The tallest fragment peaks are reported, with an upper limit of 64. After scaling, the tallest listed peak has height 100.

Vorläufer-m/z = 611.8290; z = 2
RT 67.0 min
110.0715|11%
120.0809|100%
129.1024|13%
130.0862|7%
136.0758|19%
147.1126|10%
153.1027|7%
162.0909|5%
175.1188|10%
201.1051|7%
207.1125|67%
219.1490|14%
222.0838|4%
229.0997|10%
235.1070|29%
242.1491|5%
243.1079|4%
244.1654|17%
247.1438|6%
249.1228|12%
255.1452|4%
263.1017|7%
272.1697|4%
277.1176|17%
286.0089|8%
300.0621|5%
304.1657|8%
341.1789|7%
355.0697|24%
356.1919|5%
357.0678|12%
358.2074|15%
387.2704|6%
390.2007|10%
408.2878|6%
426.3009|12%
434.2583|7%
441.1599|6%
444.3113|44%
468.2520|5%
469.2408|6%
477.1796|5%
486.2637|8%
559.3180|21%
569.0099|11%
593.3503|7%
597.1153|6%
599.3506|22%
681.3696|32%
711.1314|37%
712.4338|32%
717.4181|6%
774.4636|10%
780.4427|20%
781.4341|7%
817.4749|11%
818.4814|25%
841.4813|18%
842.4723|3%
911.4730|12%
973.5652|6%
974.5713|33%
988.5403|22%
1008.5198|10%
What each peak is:
y1 +K 147.1126
y2 +P 244.1654
y3 +N 358.2074
y4 +Q 486.2637
y5 +L 599.3506
y6 +L 712.4338
y7 +E 841.4813
y8 +F 988.5403
b2 +SF 235.1070
y1-H2O 129.1024
y1-NH3 130.0862
y3-NH3 341.1789
y4-H2O 468.2520
y4-NH3 469.2408
a2 207.1125
int. LQN 356.1919
int. FEL 390.2007
immonium F 120.0809
Interpretation: SFFELLQNPK
Assignment confidence: near certain
Could also be: none in contention
Precursor mass error: +3.3 ppm
Bonds covered: 8 of 9
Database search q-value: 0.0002
Source protein: Vitellogenin (Vg, Q868N5)
Organism: Apis mellifera
Observed mass: 1221.643 Da
Order not fixed by the main ion series: S1-F2
Another precursor seems to contribute: VFGVTTLDIVR (2+, m/z 610.36): y1 175.1188, b2 247.1438, b3 304.1657, y3 387.2704, y7 817.4749, y9 973.5652

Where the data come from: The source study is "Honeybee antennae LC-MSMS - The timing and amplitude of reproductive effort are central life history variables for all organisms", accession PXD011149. Taxon: Apis mellifera. Protease used: trypsin. MS instrument: Q Exactive.